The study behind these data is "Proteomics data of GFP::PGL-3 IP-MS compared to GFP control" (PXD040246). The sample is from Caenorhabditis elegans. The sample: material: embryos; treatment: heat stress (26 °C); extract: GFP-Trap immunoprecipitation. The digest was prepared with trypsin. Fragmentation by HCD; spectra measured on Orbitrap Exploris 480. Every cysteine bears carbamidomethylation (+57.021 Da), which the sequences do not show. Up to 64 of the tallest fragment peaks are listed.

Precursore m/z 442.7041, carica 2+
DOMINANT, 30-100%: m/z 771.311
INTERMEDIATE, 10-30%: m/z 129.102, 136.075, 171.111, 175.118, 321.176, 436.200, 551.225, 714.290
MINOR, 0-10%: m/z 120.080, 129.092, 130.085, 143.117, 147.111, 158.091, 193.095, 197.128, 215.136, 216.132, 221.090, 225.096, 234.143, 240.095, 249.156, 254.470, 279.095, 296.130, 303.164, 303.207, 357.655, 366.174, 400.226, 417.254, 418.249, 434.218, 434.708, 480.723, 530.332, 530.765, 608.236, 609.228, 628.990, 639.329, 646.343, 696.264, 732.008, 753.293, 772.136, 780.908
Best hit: IGYDDSSK 0.99
Modified residues: none
Cleavages seen: 7 of 7
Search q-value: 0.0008
Residues the ladder does not order: none
Interpreted peaks: 771.311 = y7 | 136.075 = Imm-Y | 714.290 = y6 | 436.200 = y4 | 551.225 = y5 | 129.102 = y1-H2O | 321.176 = y3 | 171.111 = b2 | 234.143 = y2 | 143.117 = a2 | 147.111 = y1 | 753.293 = y7-H2O | 193.095 = int GY-CO | 216.132 = y2-H2O | 303.164 = y3-H2O | 221.090 = int GY | 130.085 = y1-NH3 | 279.095 = int YD